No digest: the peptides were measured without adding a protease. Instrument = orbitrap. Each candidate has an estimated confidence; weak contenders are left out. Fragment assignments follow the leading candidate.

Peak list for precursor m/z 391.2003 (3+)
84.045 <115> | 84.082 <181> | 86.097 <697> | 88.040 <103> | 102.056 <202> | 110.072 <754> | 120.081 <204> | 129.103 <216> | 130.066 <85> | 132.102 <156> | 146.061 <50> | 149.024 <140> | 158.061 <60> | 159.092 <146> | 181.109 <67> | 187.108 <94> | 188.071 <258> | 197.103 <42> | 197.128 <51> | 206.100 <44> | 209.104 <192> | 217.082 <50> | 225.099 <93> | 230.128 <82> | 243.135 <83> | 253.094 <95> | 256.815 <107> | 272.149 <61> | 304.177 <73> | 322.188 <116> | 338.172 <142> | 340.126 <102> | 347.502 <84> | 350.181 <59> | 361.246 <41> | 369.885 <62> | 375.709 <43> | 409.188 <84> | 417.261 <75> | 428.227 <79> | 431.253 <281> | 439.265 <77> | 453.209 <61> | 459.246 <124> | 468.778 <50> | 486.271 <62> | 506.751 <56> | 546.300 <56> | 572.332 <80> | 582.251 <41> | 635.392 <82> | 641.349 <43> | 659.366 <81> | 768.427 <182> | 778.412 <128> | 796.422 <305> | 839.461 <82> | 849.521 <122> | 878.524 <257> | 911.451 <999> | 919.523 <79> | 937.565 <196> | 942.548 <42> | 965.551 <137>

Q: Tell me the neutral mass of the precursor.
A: The m/z less the proton mass (1.00728), all multiplied by 3, is 1170.579 Da.

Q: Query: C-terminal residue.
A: Leucine or isoleucine (L/I)

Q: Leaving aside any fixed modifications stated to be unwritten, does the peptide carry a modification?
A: No, there is none to report.

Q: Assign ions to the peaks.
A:
  132.10 y1
  209.10 b2
  322.19 b3
  459.25 b4
  230.13 b4 2+
  572.33 b5
  659.37 b6
  796.42 b7
  911.45 b8
  243.14 y2-H2O
  582.25 y5-H2O
  304.18 b3-H2O
  641.35 b6-H2O
  778.41 b7-H2O
  181.11 a2
  431.25 a4
  768.43 a7
  197.10 internal SH-CO
  225.10 internal SH
  253.09 internal HD
  340.13 internal SHD
  453.21 internal ISHD
  84.05 imm E-H2O
  86.10 imm L/I
  88.04 imm D
  102.06 imm E
  110.07 imm H

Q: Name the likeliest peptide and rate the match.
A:
1) HALHISHDEL (high)

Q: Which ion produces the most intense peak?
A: Peak m/z 911.451 -> b8: the first 8 residues (HALHISHD), charge 1+.

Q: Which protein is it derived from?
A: Protein canopy homolog 2 (CNPY2, Q9Y2B0), residues 173 to 182.